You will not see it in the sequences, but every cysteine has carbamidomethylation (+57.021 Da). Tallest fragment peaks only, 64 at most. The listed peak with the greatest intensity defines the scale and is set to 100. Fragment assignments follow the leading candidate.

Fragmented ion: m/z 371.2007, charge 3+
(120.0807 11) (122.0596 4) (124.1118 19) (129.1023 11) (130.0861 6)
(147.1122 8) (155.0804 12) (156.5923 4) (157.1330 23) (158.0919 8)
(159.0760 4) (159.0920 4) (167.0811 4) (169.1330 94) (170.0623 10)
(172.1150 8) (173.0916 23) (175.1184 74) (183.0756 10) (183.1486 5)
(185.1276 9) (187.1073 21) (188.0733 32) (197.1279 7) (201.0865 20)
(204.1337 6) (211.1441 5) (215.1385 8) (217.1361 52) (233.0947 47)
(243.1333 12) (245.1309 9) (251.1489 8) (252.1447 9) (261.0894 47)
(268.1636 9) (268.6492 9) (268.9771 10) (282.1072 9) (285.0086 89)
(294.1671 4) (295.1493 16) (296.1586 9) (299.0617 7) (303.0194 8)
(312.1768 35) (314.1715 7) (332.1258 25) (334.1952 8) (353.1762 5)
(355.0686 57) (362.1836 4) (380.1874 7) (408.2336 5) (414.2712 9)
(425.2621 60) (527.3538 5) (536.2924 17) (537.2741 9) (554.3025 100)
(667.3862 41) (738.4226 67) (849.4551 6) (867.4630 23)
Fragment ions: {"y(4)": 554.3025, "y(1)": 175.1184, "y(6)": 738.4226, "y(3)": 425.2621, "a(2)": 217.1361, "int(ME-CO)": 233.0947, "int(ME)": 261.0894, "y(5)": 667.3862, "y(2)": 312.1768, "int(MEA)": 332.1258, "y(7)": 867.4630, "int(EA-CO)": 173.0916, "int(AI-CO)": 157.1330, "int(EA)": 201.0865, "y(4)-H2O": 536.2924, "y(2)-NH3": 295.1493, "int(IE)": 243.1333, "int(EA-H2O)": 183.0756, "int(EAI-H2O)": 296.1586, "b(2)": 245.1309, "y(4)-H2O 2+": 268.6492, "y(4)-NH3": 537.2741, "int(AI)": 185.1276, "y(5) 2+": 334.1952, "y(1)-NH3": 158.0919, "int(LH)": 251.1489, "int(IE-CO)": 215.1385, "int(EAI)": 314.1715, "y(7)-H2O": 849.4551, "y(3)-NH3": 408.2336, "y(2) 2+": 156.5923, "y(2)-H2O": 294.1671}
Assignment: IMEAIELHR
ID confidence: confident
Competing matches: none close
Mods: none | Molecular formula: C48H82N14O14S | Monoisotopic mass: 1110.5856 Da | Precursor mass error: -4.8 ppm | Explained intensity: 61% | Bonds covered: 7 of 8 | Organism: Mus musculus | Neutral mass: 1110.580 Da

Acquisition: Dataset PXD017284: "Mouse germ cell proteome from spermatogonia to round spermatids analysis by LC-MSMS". The sample derives from Mus musculus. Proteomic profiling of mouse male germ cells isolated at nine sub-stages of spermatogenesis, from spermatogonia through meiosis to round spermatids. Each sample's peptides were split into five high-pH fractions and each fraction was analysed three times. Conditions of this sample: material: male germ cells; fraction: fraction 2. The protease used was trypsin. Instrument and fragmentation method: Q Exactive HF, HCD.